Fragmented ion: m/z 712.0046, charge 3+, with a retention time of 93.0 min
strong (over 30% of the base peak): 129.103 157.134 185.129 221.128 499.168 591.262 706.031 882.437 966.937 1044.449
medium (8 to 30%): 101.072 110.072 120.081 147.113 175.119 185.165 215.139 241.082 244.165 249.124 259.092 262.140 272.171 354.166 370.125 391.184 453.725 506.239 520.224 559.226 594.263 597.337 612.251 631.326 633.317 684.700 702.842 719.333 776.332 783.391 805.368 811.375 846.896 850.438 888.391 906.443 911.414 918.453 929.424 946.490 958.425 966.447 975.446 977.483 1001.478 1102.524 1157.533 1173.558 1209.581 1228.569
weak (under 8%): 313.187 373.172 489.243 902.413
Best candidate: ALQEAHQQALDD(-18.01)LQAEEDK
Match probability: 85%
Other contenders: something else - 15%
Modifications: dehydration on D12 | Chemical formula: C89H140N26O35 | Precursor error: -2.6 ppm | Explained intensity: 53% | Cleavages seen: 13 of 18 | Order not shown by the fragments: A1-L2, H6-Q8, D12-Q14
Annotated peaks: 101.072 Imm-Q | 110.072 Imm-H | 129.103 y1-H2O | 147.113 y1 | 157.134 a2 | 185.129 b2 | 241.082 internal EE-H2O | 259.092 internal EE | 262.140 y2 | 313.187 b3 | 373.172 y3-H2O | 391.184 y3 | 453.725 b8²⁺ | 489.243 b9²⁺ | 520.224 y4 | 591.262 y5 | 811.375 y14²⁺ | 846.896 y15²⁺ | 902.413 y16-H2O²⁺ | 906.443 b8 | 911.414 y16²⁺ | 929.424 y8 | 966.447 y17-H2O²⁺ | 966.937 y17-NH3²⁺ | 975.446 y17²⁺ | 977.483 b9 | 1044.449 y9 | 1157.533 y10 | 1228.569 y11

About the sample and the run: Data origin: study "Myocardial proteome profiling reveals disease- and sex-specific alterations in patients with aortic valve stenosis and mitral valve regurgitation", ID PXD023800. The specimen is from Homo sapiens. Protein digestion was performed with trypsin. Fragmentation mode: HCD.